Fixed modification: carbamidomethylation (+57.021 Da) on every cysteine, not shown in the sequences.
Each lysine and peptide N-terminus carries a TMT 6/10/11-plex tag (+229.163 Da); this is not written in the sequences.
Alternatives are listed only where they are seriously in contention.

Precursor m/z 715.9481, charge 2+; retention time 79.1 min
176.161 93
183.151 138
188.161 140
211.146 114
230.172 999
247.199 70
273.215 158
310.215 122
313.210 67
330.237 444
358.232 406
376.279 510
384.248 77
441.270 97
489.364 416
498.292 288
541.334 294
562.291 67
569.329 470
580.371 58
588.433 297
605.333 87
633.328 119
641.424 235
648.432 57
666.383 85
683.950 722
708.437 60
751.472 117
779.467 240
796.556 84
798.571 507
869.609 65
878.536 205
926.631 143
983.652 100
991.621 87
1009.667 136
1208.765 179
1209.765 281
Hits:
#1 QM[Oxidation]GAPIVLK [very high]
PTMs: oxidation on M2
Elemental formula: C59[13C]8H117N13[15N]2O16S
Matched intensity: 74%
Bond coverage: 7 of 8
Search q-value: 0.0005
Protein match: Phosphoribosylamine--glycine ligase (purD, B8FP07)
Position in protein: 135-143
Organism: Desulfitobacterium hafniense
Observed mass: 1429.882 Da
Fragment annotation:
| m/z | ion |
|---|---|
| 230.172 | tag ion |
| 683.950 | prec-CH4SO++ |
| 376.279 | y1 |
| 798.571 | y5 |
| 569.329 | b4-CH4SO |
| 330.237 | a1 |
| 489.364 | y2 |
| 358.232 | b1 |
| 588.433 | y3 |
| 498.292 | b3-CH4SO |
| 779.467 | b6-CH4SO |
| 878.536 | b7-CH4SO |
| 926.631 | y7 |
| 1009.667 | y8-CH4SO |
| 310.215 | PIV internal |
| 633.328 | b4 |
| 441.270 | b2-CH4SO |
| 991.621 | b8-CH4SO |
| 605.333 | a4 |
| 666.383 | b5-CH4SO |
| 562.291 | b3 |
| 869.609 | y6 |

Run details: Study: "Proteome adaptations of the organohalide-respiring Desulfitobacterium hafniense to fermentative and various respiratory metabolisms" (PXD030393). Biological source: Desulfitobacterium hafniense DCB-2. The sample: strain: DCB-2; material: cells; extract: OFF-Gel peptide fraction; fraction: 12. Cleaved with trypsin. MS instrument: Orbitrap Fusion Lumos | fragmentation: HCD.